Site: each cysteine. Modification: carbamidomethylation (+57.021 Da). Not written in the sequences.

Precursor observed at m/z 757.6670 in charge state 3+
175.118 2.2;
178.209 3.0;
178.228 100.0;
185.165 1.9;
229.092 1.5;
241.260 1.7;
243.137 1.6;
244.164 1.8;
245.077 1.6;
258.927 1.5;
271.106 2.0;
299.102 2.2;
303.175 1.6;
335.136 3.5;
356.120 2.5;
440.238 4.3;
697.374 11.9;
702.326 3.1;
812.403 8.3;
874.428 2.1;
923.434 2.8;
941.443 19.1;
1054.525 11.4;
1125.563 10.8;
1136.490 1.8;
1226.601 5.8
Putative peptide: SGGNGGEDENQTAIEDGSIHQR [good]
Theoretical neutral mass: 2269.9796 Da
Precursor error: -0.2 ppm
Share of listed intensity explained: 40%
Bond coverage: 9 of 21
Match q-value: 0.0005
What each peak is: 175.12 y1 | 303.18 y2 | 440.24 y3 | 697.37 y6 | 812.40 y7 | 941.44 y8 | 1054.53 y9 | 1125.56 y10 | 1226.60 y11 | 923.43 y8-H2O | 299.10 b4-NH3 | 356.12 b5-NH3 | 229.09 internal GGN

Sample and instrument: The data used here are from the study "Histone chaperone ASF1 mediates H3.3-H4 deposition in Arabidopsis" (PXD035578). The biological material was derived from Arabidopsis thaliana. Recorded for this sample: strain: Col-0; method: IP-MS, 140 min gradient, Orbitrap. Protease: trypsin. The fragments were produced by HCD.